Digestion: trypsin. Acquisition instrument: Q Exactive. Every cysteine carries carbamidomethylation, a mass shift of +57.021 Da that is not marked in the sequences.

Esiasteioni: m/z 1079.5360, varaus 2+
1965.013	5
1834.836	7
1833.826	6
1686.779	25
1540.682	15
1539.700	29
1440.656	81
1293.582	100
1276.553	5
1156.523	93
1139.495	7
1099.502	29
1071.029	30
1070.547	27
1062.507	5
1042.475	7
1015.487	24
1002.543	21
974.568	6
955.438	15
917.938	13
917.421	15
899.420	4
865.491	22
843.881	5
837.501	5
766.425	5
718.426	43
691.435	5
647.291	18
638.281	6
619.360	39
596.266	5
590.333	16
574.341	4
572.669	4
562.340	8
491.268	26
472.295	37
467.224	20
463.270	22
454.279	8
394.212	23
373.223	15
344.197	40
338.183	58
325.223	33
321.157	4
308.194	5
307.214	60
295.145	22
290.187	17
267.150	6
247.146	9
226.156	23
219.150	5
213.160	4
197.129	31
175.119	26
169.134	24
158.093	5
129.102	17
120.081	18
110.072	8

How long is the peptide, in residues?
Number of residues: 19.

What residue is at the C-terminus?
That is arginine (R).

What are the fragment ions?
mz,ion
175.119,y1 +R
338.183,y2 +Y
467.224,y3 +E
596.266,y4 +E
955.438,y8
1042.475,y9 +S
1099.502,y10 +G
1156.523,y11 +G
1293.582,y12 +H
647.291,y12²⁺
1440.656,y13 +F
1539.700,y14 +V
1686.779,y15 +F
843.881,y15²⁺
1833.826,y16 +F
917.421,y16²⁺
1015.487,y18²⁺ +PV
226.156,b2 +KP
325.223,b3 +V
472.295,b4 +F
619.360,b5 +F
718.426,b6 +V
865.491,b7 +F
1002.543,b8 +H
158.093,y1-NH3
321.157,y2-NH3
1139.495,y11-NH3
1276.553,y12-NH3
638.281,y12-H2O²⁺
307.214,b3-H2O
308.194,b3-NH3
454.279,b4-H2O
837.501,a7
1070.547,prec-H2O²⁺
1071.029,prec-NH3²⁺
169.134,PV-CO internal
197.129,PV internal
267.150,FF-CO internal
295.145,FF internal
344.197,PVF internal
394.212,VFF internal
590.333,PVFFV internal
110.072,immonium H
120.081,immonium F
1834.836,y16 M+1

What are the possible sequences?
KPVFFVFHGGSGSSKEEYR [confident]